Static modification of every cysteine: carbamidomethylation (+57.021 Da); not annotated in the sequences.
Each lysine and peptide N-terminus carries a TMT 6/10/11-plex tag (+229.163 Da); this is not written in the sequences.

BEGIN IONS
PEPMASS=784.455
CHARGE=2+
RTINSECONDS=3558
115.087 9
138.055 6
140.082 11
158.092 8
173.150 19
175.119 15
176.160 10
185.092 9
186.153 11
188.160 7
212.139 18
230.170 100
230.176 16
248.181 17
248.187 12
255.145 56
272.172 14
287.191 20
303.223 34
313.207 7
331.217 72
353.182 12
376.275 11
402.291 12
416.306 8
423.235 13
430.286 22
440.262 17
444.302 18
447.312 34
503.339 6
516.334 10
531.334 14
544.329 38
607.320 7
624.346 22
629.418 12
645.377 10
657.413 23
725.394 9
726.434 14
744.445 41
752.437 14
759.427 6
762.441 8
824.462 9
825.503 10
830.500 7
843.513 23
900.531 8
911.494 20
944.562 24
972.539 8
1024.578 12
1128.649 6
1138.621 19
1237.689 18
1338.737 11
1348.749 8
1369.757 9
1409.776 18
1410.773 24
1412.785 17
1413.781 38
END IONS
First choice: TVNLSVTPSPAPR
Chance of being right: 99%
Molecular formula: C66[13C]4H119N18[15N]O21 | Calculated monoisotopic mass: 1566.8932 Da | Matched intensity: 61% | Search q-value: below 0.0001 | Protein: Phosphatase and actin regulator 4 (PHACTR4, Q8IZ21) | Position in protein: 220-232 | Organism: Homo sapiens | Neutral mass: 1566.895 Da
Peaks accounted for:
cleaved tag: 230.170
b1: 331.217
y2-NH3: 255.145
b5: 744.445
b3: 544.329
a1: 303.223
b7: 944.562
b4: 657.413
b6: 843.513
b2: 430.286
y6: 624.346
y9: 911.494
y11: 1138.621
y12: 1237.689
y4: 440.262
y1: 175.119
b5-H2O: 726.434
y2: 272.172
y4-NH3: 423.235
y10: 1024.578
a4: 629.418
int. PSPA: 353.182
a2: 402.291
b6-H2O: 825.503
a3: 516.334
int. PS: 185.092
y8: 824.462
y7: 725.394
y1-NH3: 158.092
y6-NH3: 607.320
b9: 1128.649

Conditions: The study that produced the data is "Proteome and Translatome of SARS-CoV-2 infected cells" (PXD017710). Organism: Homo sapiens. Experimental condition: run type: fraction series; material: cells; fraction: 6. Cleaved with trypsin. Fragment spectra were generated by HCD and measured on Q Exactive HF.